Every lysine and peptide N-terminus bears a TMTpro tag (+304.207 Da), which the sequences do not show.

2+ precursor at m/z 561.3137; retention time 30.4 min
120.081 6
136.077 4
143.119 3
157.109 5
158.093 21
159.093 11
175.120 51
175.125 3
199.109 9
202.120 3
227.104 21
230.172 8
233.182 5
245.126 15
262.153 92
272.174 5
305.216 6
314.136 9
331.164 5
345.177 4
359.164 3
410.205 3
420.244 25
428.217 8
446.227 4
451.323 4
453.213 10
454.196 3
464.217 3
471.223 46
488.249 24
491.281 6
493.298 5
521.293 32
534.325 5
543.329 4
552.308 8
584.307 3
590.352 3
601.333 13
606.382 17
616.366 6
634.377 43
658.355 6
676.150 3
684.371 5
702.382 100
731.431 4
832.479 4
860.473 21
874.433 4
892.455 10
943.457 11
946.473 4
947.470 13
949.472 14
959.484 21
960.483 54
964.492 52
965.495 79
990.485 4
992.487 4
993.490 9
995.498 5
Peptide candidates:
* DTLPESR | very high
PTMs: only the fixed ones
Monoisotopic mass: 1120.6049 Da
Precursor mass error: +7.1 ppm
Explained intensity: 59%
Cleavages seen: 6 of 6
Source protein: Complement C3 (C3, P01027)
Taxon: Mus musculus
Peaks accounted for:
120.081 6 n/a
136.077 4 n/a
143.119 3 n/a
157.109 5 y1-18
158.093 21 y1-17
159.093 11 n/a
175.120 51 y1
175.125 3 n/a
199.109 9 internal PE-28
202.120 3 n/a
227.104 21 internal PE
230.172 8 n/a
233.182 5 n/a
245.126 15 y2-17
262.153 92 y2
272.174 5 n/a
305.216 6 cleaved tag
314.136 9 internal PES
331.164 5 n/a
345.177 4 n/a
359.164 3 n/a
410.205 3 n/a
420.244 25 b1
428.217 8 n/a
446.227 4 n/a
451.323 4 n/a
453.213 10 n/a
454.196 3 n/a
464.217 3 n/a
471.223 46 y4-17
488.249 24 y4
491.281 6 n/a
493.298 5 a2
521.293 32 b2
534.325 5 n/a
543.329 4 n/a
552.308 8 precursor-18(2+)
584.307 3 y5-17
590.352 3 n/a
601.333 13 y5
606.382 17 a3
616.366 6 b3-18
634.377 43 b3
658.355 6 n/a
676.150 3 n/a
684.371 5 y6-18
702.382 100 y6
731.431 4 b4
832.479 4 a5
860.473 21 b5
874.433 4 n/a
892.455 10 n/a
943.457 11 n/a
946.473 4 n/a
947.470 13 n/a
949.472 14 n/a
959.484 21 n/a
960.483 54 n/a
964.492 52 n/a
965.495 79 n/a
990.485 4 n/a
992.487 4 n/a
993.490 9 n/a
995.498 5 n/a

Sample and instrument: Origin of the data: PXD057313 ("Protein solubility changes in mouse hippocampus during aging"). The specimen is from Mus musculus. Sample conditions: run type: fraction series; material: hippocampus; fraction: 14. The proteins were cleaved with trypsin. Note that the data were acquired on Orbitrap Exploris 480 with HCD fragmentation.